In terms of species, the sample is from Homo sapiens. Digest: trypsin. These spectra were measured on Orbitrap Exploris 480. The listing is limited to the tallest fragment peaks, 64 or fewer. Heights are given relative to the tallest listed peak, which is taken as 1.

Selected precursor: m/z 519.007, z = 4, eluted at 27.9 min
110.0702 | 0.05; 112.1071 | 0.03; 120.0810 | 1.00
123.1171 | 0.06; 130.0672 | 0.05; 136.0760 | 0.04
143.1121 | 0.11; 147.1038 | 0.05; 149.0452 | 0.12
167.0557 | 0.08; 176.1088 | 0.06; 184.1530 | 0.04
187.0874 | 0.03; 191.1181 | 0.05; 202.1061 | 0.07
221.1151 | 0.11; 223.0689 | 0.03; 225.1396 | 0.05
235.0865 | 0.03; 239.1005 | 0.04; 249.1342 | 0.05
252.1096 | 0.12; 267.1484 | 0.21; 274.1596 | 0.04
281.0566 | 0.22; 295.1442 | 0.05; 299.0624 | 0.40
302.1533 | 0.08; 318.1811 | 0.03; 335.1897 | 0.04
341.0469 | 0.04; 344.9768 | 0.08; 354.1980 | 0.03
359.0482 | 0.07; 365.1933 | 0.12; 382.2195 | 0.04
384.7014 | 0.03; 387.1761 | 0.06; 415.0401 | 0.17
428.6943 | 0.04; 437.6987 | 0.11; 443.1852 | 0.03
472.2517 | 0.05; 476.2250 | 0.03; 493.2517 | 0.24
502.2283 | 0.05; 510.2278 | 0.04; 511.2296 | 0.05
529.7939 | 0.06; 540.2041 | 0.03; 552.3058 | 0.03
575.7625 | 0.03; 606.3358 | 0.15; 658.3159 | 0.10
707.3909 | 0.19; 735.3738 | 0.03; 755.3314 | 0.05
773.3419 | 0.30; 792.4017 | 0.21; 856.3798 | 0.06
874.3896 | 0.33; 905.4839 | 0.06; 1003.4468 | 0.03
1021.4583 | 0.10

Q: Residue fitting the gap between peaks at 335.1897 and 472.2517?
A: A difference of 137.0620 is observed; it matches histidine (H), residue mass 137.0589.

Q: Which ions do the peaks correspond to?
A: 335.1897 y3 +TSK; 472.2517 y4 +H; 658.3159 y6 +GE; 773.3419 y7 +N[Deamidated]; 387.1761 y7(2+); 874.3896 y8 +T; 437.6987 y8(2+); 1021.4583 y9 +F; 511.2296 y9(2+); 252.1096 b2 +NH; 365.1933 b3 +L; 493.2517 b4 +Q; 606.3358 b5 +L; 735.3738 b6 +E; 792.4017 b7 +G; 905.4839 b8 +L; 755.3314 y7-18; 856.3798 y8-18; 428.6943 y8-18(2+); 1003.4468 y9-18; 502.2283 y9-18(2+); 575.7625 y10-18(2+); 476.2250 b4-17; 267.1484 int(FF-28); 295.1442 int(FF); 318.1811 int(GLF); 110.0702 H immonium; 120.0810 F immonium

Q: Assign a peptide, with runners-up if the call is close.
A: NHLQLEGLFFTN[Deamidated]GEHTSK [99%]

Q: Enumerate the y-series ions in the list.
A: y3, y4, y6, y7, y8 and y9.

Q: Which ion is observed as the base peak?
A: For m/z 120.0810, the assignment is F immonium: the immonium ion of phenylalanine.